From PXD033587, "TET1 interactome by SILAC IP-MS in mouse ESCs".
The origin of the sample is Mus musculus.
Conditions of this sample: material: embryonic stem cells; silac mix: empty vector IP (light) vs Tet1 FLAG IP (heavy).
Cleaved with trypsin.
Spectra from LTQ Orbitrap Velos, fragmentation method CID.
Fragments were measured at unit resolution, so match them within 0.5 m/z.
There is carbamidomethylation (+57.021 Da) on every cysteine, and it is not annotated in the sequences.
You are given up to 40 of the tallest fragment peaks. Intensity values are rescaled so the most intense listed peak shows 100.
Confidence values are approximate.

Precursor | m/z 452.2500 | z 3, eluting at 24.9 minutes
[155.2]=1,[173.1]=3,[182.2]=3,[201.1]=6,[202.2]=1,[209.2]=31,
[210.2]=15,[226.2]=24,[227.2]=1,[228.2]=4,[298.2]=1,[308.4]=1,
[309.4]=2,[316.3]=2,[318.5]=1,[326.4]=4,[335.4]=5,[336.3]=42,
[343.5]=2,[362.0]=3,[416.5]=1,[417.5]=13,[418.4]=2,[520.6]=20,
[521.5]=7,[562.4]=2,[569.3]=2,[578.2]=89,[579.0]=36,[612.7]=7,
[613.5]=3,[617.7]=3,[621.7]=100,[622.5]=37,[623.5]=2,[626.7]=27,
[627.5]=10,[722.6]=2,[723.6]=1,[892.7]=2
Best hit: LSDFGLCTGLK(+8)K(+8)
Assignment confidence: 99%
Molecular formula: C47[13C]12H99N11[15N]4O18S
Monoisotopic mass: 1353.7297 Da
Share of listed intensity explained: 44%
Cleavages seen: 6 of 11
Precursor neutral mass: 1353.728 Da
Residues whose order the peaks leave open: G5-L6, T8-K12
Fragment ions:
  621.7 y11++
  578.2 y10++
  520.6 y9++
  201.1 b2
  173.1 a2
  362.0 y6++
  722.6 y6
  562.4 y5
  892.7 y8
  316.3 b3
  723.6 y6 13C